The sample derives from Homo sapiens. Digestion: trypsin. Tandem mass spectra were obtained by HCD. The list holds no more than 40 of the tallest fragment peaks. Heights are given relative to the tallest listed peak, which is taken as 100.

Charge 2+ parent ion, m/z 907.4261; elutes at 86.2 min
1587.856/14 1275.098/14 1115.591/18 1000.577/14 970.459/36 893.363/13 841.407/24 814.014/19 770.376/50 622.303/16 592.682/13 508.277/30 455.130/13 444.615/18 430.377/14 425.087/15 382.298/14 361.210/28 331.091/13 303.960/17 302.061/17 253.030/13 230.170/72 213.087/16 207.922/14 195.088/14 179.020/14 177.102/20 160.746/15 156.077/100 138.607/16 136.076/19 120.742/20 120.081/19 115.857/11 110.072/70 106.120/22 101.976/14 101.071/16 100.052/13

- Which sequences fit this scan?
  * [TMT6plex]-MFFDAELSQMQTH (secure, 99%)

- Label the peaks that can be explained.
  156.077: y1+, 230.170: intact tag, 110.072: immonium H, 770.376: b4+, 970.459: b6+, 508.277: b2+, 361.210: b1+, 841.407: b5+, 120.081: immonium F, 101.071: immonium Q